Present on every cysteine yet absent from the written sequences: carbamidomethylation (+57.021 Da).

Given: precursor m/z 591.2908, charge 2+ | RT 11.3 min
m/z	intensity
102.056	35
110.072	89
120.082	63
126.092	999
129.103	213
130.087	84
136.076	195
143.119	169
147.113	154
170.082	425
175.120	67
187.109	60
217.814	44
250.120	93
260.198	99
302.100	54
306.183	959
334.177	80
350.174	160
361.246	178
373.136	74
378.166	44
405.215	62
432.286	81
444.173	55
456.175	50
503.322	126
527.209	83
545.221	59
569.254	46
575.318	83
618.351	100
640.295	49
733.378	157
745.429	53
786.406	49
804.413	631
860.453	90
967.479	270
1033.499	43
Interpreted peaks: y1 +K at 147.11; y2 +L at 260.20; y3 +T at 361.25; y4 +A at 432.29; y5 +A at 503.32; y6 +D at 618.35; y7 +D at 733.38; y8 +A at 804.41; y9 +Y at 967.48; b2 +K[Malonyl]Y at 378.17; y1-18 at 129.10; y1-17 at 130.09; y8-18 at 786.41; a1 at 187.11; a2 at 350.17; int ADD at 302.10; int ADDA at 373.14; imm Y at 136.08
Putative peptide: K[Malonyl]YADDAATLK, 0.99
Matched intensity: 42%
Precursor neutral mass: 1180.567 Da
Residues the ladder does not order: none

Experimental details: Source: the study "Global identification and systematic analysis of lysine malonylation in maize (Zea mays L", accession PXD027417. Species sampled: Zea mays. Urea extraction of leaf protein, TCA precipitation, trypsin digestion, high-pH reversed-phase fractionation, anti-malonyllysine antibody enrichment; EASY-nLC 1000 nanoLC with Q Exactive Plus, data-dependent MS/MS. Recorded for this sample: strain: Qingnong-11; material: young leaves; time: four-leaf stage; setting: greenhouse, 25 °C; extract: anti-malonyllysine antibody enrichment of tryptic peptides. Protease used: trypsin. Fragmentation was carried out by HCD, with Q Exactive Plus as the instrument.